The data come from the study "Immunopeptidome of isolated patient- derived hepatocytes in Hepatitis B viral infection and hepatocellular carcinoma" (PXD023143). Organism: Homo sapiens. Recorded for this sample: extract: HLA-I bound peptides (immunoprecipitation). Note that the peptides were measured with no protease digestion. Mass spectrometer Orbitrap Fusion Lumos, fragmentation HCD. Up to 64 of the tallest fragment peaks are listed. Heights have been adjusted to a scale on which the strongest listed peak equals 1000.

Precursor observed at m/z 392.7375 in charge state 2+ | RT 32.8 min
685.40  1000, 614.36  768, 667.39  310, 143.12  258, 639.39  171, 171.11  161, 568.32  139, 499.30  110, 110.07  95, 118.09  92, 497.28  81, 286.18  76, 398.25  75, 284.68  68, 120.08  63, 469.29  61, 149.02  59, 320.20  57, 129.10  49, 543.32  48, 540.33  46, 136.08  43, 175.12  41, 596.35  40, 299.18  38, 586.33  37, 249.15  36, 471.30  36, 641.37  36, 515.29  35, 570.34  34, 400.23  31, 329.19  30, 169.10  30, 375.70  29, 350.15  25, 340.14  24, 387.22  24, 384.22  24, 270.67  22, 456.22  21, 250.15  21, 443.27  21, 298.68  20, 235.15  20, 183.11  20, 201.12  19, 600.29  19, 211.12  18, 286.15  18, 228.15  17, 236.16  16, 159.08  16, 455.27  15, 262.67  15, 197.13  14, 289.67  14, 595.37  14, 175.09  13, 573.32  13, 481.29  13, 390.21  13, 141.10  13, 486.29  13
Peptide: VAARTPAV (prob. 99%)
PTMs: none
Calculated monoisotopic mass: 783.4603 Da
Mass error: +0.2 ppm
Intensity explained: 71%
Bonds covered: 7 of 7
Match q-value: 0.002
Neutral mass: 783.460 Da
Order not fixed by the main ion series: none
Identified fragments:
y7: 685.40
y6: 614.36
b7: 667.39
a2: 143.12
a7: 639.39
b2: 171.11
b5: 499.30
y1: 118.09
y3: 286.18
b4: 398.25
y5: 543.32
b6: 596.35
internal AAR: 299.18
a5: 471.30
internal AART: 400.23
internal ART: 329.19
internal PA: 169.10
y4: 387.22
b5++: 250.15
b6++: 298.68
internal AR: 228.15
b6-H2O++: 289.67
b5-H2O: 481.29
internal PA-CO: 141.10